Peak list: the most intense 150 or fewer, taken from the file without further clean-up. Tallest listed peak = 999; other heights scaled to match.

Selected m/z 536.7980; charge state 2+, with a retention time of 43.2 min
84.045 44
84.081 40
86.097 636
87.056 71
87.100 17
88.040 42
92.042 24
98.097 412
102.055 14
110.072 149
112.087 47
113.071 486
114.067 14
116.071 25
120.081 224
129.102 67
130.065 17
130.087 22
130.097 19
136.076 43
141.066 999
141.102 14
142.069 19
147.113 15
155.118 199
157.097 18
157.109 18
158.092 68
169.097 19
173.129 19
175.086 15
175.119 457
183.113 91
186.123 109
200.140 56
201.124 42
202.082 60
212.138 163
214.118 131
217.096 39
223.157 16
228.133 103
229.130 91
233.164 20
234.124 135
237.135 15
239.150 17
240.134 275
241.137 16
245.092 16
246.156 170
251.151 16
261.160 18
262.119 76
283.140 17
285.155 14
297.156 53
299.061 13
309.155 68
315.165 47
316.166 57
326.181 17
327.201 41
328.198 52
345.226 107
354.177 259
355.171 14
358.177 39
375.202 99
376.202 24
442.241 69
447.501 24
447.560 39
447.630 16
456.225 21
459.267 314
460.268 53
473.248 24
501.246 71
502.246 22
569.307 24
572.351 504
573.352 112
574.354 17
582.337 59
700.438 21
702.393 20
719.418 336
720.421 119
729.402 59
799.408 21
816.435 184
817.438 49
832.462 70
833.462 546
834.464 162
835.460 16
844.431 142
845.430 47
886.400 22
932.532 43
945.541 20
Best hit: [+26.0157]-GGVNFLNVAR
Probability: 90%
Mass error: -1.0 ppm
Matched intensity: 77%
Bonds covered: 9 of 9
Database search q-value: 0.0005
Observed mass: 1071.581 Da
Residues the ladder does not order: none
Peak identities: 84.045 b1; 86.097 imm L/I; 87.056 imm N; 87.100 imm L/I 13C; 112.087 imm R-NH3; 113.071 a2; 120.081 imm F; 129.102 int(GV-CO); 141.066 b2; 142.069 b2 13C; 157.097 int(GV); 157.109 y1-H2O; 158.092 y1-NH3; 175.119 y1; 186.123 int(VN-CO); 200.140 int(LN-CO); 212.138 a3; 214.118 int(VN); 228.133 int(LN); 229.130 y2-NH3; 233.164 int(FL-CO); 234.124 int(NF-CO); 240.134 b3; 241.137 b3 13C; 246.156 y2; 261.160 int(FL); 262.119 int(NF); 285.155 int(NVA); 326.181 a4; 327.201 int(LNV); 328.198 y3-NH3; 345.226 y3; 354.177 b4; 375.202 int(NFL); 376.202 int(NFL) 13C; 442.241 y4-NH3; 459.267 y4; 460.268 y4 13C; 473.248 a5; 501.246 b5; 502.246 b5 13C; 572.351 y5; 573.352 y5 13C; 574.354 y5 13C2; 702.393 y6-NH3; 719.418 y6; 720.421 y6 13C; 816.435 y7-NH3; 817.438 y7-NH3 13C; 833.462 y7; 834.464 y7 13C; 835.460 y7 13C2; 932.532 y8

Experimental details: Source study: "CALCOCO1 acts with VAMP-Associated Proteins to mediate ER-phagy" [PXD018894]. The sample analysed here came from Homo sapiens. Sample details: strain: Flp-In T-REx HEK293; material: cell lysate; genotype: stable expression of EGFP-CALCOCO1; treatment: bait: EGFP-CALCOCO1; extract: GFP immunoprecipitate. The protein sample was treated with trypsin for digestion. The fragmentation method was HCD, and the measurements were made on Q Exactive.